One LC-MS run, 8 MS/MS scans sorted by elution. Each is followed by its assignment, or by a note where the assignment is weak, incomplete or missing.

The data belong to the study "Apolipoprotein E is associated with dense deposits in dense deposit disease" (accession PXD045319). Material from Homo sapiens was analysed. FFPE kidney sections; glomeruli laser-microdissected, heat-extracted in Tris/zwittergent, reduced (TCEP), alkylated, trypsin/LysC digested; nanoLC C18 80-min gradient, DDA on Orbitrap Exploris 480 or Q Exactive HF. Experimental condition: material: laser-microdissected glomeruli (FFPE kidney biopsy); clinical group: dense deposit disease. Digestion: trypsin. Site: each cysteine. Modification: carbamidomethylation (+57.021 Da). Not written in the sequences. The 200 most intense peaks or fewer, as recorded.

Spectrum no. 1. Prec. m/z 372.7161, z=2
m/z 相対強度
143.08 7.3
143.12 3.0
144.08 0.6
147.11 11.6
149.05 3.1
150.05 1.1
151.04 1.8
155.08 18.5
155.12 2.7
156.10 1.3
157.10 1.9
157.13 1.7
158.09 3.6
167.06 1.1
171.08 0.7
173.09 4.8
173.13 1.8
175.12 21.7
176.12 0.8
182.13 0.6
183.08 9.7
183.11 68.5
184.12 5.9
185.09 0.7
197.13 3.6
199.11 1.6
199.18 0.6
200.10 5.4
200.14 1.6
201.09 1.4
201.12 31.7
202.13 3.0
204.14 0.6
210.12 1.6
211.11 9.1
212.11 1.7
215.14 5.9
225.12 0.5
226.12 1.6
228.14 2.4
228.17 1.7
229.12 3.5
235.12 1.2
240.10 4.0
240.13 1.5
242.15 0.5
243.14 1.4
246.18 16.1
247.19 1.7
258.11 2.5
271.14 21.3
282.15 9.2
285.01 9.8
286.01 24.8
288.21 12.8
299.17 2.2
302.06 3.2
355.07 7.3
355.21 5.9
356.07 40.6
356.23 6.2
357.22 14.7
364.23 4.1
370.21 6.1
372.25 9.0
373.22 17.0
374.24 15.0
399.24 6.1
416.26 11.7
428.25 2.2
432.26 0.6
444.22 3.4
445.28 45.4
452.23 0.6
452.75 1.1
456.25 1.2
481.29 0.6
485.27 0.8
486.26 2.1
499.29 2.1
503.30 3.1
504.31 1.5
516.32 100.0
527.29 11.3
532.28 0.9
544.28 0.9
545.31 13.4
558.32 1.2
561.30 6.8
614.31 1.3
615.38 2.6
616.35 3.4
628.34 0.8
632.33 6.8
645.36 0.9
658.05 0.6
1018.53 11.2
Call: EVAAQVK, probability 80%; or none of these, probability 20%
Assigned peaks:
| m/z | ion |
|---|---|
| 147.11 | y1+ |
| 201.12 | a2+ |
| 202.13 | a2+ iso1 |
| 211.11 | b2-H2O+ |
| 228.17 | y2-H2O+ |
| 229.12 | b2+ |
| 242.15 | internal VAA |
| 246.18 | y2+ |
| 247.19 | y2+ iso1 |
| 271.14 | internal AAQ |
| 282.15 | b3-H2O+ |
| 299.17 | internal AQV |
| 356.23 | y3-H2O+ |
| 357.22 | y3-NH3+ |
| 370.21 | internal VAAQ |
| 428.25 | y4-NH3+ |
| 445.28 | y4+ |
| 499.29 | y5-NH3+ |
| 516.32 | y5+ |
| 615.38 | y6+ |

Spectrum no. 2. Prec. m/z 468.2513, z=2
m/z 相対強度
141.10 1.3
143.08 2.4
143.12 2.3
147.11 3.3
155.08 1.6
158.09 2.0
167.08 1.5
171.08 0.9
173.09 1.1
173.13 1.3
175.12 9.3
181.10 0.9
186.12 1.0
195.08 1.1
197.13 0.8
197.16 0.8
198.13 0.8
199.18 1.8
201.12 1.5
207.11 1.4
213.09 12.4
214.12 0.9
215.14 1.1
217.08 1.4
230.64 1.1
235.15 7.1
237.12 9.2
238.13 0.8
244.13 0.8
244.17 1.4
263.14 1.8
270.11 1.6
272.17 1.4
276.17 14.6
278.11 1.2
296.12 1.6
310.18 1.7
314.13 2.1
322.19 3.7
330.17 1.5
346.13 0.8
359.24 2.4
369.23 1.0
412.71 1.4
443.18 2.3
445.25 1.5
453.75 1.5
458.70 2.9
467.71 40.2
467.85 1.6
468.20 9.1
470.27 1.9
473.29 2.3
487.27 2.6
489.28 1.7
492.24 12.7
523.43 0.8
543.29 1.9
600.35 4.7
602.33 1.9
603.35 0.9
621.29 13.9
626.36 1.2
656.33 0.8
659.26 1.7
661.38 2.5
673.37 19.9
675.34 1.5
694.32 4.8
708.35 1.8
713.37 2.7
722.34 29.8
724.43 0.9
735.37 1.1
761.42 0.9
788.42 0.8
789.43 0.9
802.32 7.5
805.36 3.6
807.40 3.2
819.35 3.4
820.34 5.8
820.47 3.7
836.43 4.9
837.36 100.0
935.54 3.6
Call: VYAENAIR, probability 90%
Elemental formula: C41H66N12O13 | Bonds covered: 6 of 7
Assigned peaks:
| m/z | ion |
|---|---|
| 158.09 | y1-NH3+ |
| 175.12 | y1+ |
| 235.15 | a2+ |
| 263.14 | b2+ |
| 359.24 | y3+ |
| 473.29 | y4+ |
| 602.33 | y5+ |
| 673.37 | y6+ |
| 836.43 | y7+ |

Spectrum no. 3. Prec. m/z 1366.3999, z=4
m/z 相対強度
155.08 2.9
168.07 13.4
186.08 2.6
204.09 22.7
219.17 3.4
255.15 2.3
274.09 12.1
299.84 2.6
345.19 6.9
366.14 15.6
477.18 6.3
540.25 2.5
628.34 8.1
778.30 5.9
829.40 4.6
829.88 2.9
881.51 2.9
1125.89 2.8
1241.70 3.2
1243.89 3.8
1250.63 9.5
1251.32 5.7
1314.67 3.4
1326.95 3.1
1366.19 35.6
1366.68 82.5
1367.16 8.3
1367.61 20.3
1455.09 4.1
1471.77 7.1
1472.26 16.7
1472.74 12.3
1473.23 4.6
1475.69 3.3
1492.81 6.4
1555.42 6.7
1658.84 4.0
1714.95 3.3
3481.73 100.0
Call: unidentified

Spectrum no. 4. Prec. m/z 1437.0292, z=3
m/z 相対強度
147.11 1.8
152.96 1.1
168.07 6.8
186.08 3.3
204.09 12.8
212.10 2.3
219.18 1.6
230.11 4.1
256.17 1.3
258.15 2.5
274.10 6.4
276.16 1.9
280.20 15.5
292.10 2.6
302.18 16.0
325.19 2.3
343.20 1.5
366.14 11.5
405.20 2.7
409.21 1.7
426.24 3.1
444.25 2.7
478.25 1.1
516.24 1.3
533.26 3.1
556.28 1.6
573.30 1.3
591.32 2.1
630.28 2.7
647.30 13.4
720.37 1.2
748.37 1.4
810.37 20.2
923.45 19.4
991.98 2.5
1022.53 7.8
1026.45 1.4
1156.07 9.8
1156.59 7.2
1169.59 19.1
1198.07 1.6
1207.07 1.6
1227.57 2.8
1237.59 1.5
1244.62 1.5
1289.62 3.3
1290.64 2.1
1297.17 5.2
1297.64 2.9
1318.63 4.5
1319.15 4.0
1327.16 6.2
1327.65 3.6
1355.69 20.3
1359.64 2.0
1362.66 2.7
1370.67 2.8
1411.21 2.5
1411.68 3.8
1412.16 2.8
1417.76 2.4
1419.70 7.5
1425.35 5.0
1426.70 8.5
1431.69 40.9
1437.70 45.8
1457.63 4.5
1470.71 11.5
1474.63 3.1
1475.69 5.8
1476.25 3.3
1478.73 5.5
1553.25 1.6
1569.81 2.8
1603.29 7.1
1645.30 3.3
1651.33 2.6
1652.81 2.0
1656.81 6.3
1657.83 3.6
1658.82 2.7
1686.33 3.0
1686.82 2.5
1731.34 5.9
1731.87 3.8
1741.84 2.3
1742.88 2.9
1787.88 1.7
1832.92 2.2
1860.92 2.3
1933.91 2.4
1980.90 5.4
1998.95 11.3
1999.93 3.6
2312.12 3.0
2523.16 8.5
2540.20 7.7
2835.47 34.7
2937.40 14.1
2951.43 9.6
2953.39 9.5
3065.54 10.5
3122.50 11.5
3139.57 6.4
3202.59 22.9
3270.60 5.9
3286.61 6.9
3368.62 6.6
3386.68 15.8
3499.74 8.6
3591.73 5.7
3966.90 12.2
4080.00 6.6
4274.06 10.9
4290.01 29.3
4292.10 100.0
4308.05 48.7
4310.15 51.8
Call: QTITFQECVHDDSRPALPSTQQLSVDSVFVLYNQEEK, probability 99%
Elemental formula: C187H290N50O65S | Bonds covered: 25 of 36
Assigned peaks:
| m/z | ion |
|---|---|
| 147.11 | y1+ |
| 212.10 | b2-H2O+ |
| 230.11 | b2+ |
| 258.15 | y2-H2O+ |
| 276.16 | y2+ |
| 325.19 | b3-H2O+ |
| 343.20 | b3+ |
| 405.20 | y3+ |
| 426.24 | b4-H2O+ |
| 444.25 | b4+ |
| 516.24 | y4-NH3+ |
| 533.26 | y4+ |
| 573.30 | b5-H2O+ |
| 591.32 | b5+ |
| 630.28 | y5-NH3+ |
| 647.30 | y5+ |
| 810.37 | y6+ |
| 923.45 | y7+ |
| 1022.53 | y8+ |
| 1156.07 | y20++ |
| 1169.59 | y9+ |
| 1198.07 | b21-NH3++ |
| 1227.57 | b10-NH3+ |
| 1318.63 | b23-NH3++ |
| 1327.16 | b23++ |
| 1355.69 | y11+ |
| 1359.64 | b11+ |
| 1370.67 | b24++ |
| 1411.21 | b25-H2O++ |
| 1411.68 | b25-NH3++ |
| 1457.63 | b12-NH3+ |
| 1470.71 | y12+ |
| 1474.63 | b12+ |
| 1569.81 | y13+ |
| 1651.33 | y29++ |
| 1656.81 | y14+ |
| 1731.34 | y30++ |
| 1741.84 | b31-NH3++ |
| 1980.90 | b17-H2O+ |
| 1998.95 | b17+ |
| 2523.16 | b22-NH3+ |
| 2540.20 | b22+ |
| 2835.47 | y25+ |
| 2937.40 | b26-NH3+ |
| 3065.54 | y27+ |
| 3122.50 | b28-H2O+ |
| 3202.59 | y28+ |
| 3270.60 | b29-NH3+ |
| 3368.62 | b30-H2O+ |
| 3386.68 | b30+ |
| 3499.74 | b31+ |
| 3966.90 | y34+ |
| 4080.00 | y35+ |

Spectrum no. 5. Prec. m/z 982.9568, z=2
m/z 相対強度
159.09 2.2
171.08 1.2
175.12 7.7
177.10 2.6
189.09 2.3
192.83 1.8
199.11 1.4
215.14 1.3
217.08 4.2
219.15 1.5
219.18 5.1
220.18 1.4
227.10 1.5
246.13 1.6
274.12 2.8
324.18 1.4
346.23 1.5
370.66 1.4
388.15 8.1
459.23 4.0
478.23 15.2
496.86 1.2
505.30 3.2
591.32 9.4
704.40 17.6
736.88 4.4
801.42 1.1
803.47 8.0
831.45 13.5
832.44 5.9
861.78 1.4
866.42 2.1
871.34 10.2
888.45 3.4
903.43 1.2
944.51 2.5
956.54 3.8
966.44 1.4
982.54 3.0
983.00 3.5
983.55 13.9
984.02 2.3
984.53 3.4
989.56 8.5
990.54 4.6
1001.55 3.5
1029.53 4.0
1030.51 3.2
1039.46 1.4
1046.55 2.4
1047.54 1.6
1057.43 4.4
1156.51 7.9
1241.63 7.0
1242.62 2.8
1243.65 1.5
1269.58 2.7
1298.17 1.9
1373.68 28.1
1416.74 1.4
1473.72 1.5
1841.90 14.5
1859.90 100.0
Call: no confident match

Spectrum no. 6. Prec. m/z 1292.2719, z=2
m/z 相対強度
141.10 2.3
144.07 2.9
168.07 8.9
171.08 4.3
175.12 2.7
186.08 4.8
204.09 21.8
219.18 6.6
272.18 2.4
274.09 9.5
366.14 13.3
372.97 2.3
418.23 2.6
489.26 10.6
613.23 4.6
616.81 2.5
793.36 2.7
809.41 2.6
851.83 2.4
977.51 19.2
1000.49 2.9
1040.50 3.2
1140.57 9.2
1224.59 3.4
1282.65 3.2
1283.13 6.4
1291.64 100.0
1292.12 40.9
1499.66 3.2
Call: no peptide assigned

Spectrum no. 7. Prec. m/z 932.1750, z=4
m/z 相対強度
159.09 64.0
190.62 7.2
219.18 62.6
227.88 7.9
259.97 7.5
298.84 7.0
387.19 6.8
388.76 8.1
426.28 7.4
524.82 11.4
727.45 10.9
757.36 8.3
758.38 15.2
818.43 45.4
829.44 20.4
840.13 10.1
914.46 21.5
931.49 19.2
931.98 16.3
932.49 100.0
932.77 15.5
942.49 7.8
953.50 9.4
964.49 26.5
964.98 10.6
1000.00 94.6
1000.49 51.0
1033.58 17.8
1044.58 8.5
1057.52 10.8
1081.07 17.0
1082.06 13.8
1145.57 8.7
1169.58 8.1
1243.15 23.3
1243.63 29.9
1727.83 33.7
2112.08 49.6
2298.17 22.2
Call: GTCNYYANSYSFWLATVDVSDM(+15.99)FSKPQSETLK, probability 35%; or GTCNYYANSYSFWLATVDVSDMFSKP(+15.99)QSETLK, probability 20%; or none of these, probability 45%
Positional isomers that this scan does not fully resolve.
Assigned peaks, taking the likeliest candidate:
| m/z | ion |
|---|---|
| 159.09 | imm(W) |
| 387.19 | internal ATVD |
| 932.49 | y17-CH4SO++ |
| 964.49 | y17++ |
| 1000.00 | y18++ |
| 1727.83 | y15+ |
| 2112.08 | y19+ |
| 2298.17 | y20+ |

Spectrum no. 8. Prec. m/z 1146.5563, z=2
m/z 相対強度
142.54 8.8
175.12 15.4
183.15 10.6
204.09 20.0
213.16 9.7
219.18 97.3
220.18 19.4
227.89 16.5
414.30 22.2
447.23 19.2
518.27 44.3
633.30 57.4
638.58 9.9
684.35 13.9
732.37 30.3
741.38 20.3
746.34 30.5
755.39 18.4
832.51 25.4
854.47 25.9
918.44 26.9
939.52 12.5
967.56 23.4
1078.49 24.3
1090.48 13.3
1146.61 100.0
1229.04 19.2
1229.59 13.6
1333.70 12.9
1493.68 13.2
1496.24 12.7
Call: no reliable match